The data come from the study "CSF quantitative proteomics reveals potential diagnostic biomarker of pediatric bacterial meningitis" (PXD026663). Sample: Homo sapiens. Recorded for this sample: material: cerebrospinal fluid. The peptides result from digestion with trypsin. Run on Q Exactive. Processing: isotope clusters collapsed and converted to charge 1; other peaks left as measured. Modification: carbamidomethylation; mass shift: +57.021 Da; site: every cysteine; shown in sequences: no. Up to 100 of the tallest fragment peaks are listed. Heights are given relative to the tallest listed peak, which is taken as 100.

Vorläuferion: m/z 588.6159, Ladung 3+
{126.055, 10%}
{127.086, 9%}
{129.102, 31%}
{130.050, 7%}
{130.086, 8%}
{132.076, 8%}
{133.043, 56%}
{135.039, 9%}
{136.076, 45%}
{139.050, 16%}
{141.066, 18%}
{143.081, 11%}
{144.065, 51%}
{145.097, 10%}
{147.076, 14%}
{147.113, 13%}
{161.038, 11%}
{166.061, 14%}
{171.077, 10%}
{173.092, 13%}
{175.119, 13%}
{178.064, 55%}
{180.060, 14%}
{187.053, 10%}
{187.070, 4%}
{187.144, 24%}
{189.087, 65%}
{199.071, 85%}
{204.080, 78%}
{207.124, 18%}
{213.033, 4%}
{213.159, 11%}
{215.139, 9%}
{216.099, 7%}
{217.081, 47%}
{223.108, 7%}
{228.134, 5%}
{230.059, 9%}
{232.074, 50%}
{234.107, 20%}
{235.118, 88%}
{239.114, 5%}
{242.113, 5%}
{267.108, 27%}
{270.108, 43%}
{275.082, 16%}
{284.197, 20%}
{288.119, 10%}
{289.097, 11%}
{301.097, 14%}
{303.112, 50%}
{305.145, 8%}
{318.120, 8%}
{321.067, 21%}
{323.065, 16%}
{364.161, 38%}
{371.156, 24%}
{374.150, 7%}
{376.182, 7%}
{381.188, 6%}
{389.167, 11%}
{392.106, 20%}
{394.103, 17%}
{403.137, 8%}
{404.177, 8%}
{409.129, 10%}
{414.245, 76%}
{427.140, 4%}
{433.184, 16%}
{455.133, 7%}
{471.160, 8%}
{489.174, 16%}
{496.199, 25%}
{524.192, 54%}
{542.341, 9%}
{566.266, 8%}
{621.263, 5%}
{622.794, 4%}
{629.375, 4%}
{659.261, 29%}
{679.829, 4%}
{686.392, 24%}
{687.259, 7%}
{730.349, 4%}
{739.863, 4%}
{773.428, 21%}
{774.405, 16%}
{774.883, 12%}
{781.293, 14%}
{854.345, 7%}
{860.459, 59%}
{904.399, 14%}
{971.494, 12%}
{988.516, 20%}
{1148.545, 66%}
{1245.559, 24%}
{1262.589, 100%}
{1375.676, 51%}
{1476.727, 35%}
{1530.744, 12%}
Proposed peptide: DTATLNCQSSGSKPAAR [0.99]
Calculated mass: 1762.8268 Da
Precursor mass error: -0.5 ppm
Bond coverage: 13 of 16
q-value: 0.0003
Protein match: Cell adhesion molecule 3 (CADM3, Q8N126)
Location: 146-162
Organism: Homo sapiens
Precursor neutral mass: 1762.826 Da
Assignments:
133.043,imm. C(cam)
175.119,y1
189.087,a2
199.071,b2-H2O
217.081,b2
270.108,b3-H2O
288.119,b3
371.156,b4-H2O
389.167,b4
403.137,internal-NCQ
414.245,y4
542.341,y5
566.266,y11-NH3 2+
622.794,y12-H2O 2+
629.375,y6
679.829,y13-NH3 2+
686.392,y7
730.349,y14-NH3 2+
773.428,y8
860.459,y9
971.494,y10-NH3
988.516,y10
1148.545,y11
1245.559,y12-NH3
1262.589,y12
1375.676,y13
1476.727,y14
1530.744,y15-NH3